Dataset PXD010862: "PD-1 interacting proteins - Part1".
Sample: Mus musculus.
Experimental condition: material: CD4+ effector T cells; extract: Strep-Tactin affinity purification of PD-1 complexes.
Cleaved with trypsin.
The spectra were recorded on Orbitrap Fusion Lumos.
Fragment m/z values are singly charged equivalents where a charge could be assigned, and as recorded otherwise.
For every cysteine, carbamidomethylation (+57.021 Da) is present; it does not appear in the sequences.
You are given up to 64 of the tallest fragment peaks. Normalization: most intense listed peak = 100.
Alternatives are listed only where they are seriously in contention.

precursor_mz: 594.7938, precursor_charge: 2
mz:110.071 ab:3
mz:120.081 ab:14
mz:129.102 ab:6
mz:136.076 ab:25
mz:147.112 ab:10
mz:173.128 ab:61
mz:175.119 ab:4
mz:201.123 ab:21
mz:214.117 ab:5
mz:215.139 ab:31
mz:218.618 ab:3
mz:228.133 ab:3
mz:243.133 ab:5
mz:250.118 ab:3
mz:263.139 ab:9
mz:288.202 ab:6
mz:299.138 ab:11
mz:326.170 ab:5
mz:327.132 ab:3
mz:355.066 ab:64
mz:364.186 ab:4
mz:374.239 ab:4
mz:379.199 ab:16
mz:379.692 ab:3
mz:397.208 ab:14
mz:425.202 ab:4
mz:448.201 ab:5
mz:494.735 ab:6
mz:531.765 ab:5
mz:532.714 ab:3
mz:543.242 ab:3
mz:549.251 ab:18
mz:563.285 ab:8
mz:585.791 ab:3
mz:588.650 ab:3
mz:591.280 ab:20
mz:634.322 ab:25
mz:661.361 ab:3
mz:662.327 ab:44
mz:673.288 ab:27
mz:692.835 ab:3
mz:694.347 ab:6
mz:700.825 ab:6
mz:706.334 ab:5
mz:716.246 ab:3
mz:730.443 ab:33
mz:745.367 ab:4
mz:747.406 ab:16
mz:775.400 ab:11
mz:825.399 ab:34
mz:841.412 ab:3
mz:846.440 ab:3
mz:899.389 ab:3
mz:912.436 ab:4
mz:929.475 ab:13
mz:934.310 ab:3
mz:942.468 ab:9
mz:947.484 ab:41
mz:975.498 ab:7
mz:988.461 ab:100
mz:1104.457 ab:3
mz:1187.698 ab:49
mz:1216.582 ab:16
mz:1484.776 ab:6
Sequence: SIYYITGES[+27.9949]K
Est. probability: 85%
Modified residues: formylation on S9 | Formula: C54H81N11O19 | Calculated mass: 1187.5710 Da | Cleavages seen: 5 of 9 | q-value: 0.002 | Taxon: Mus musculus | Neutral mass: 1187.573 Da
Peak identities: 147.112 y1, 448.201 y4, 549.251 y5, 825.399 y7, 988.461 y8, 494.735 y8^2, 201.123 b2, 364.186 b3, 129.102 y1-H2O, 173.128 a2, 585.791 precursor-H2O^2, 136.076 Imm-Y